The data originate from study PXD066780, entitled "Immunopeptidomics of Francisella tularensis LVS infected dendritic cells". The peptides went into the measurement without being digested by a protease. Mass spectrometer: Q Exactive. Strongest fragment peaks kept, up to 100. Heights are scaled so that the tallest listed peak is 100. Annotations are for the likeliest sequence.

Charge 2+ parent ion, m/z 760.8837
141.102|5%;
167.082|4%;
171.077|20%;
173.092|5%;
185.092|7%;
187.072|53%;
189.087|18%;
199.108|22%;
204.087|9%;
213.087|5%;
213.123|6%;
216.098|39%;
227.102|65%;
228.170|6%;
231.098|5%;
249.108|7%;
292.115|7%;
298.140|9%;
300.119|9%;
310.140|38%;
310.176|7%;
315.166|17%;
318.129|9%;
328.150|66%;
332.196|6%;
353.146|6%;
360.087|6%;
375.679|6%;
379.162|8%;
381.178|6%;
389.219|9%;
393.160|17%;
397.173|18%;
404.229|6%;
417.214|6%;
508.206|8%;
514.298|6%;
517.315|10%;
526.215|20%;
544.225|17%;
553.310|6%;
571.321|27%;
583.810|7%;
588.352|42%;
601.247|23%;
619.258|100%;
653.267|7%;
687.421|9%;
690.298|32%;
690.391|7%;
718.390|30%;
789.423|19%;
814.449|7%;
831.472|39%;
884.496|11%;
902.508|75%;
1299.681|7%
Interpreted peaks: y3 = 292.12, y4 = 393.16, y6 = 619.26, y7 = 690.30, b2 = 216.10, b3 = 315.17, b5 = 571.32, b6 = 718.39, b7 = 831.47, b8 = 902.51, y2-H2O = 187.07, y6-H2O = 601.25, b3-NH3 = 298.14, b5-H2O = 553.31, b7-NH3 = 814.45, b8-H2O = 884.50, a6 = 690.39, int(TS-H2O) = 171.08, int(TS) = 189.09, int(PE-CO) = 199.11, int(ET-H2O) = 213.09, int(PE) = 227.10, int(VK) = 228.17, int(ET) = 231.10, int(ETS-H2O) = 300.12, int(PET-H2O) = 310.14, int(ETS) = 318.13, int(PET) = 328.15, int(FIA) = 332.20, int(QFI) = 389.22, int(KQF) = 404.23, int(KQFI) = 517.32, int(PETSE) = 544.23
Proposed peptide: TNVKQFIAPETSEG, very high
Calculated mass: 1519.7518 Da; Share of listed intensity explained: 78%; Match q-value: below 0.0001; From protein: D-glucuronyl C5-epimerase (Glce, Q9EPS3); Location: 269-282; Organism: Mus musculus; Observed mass: 1519.753 Da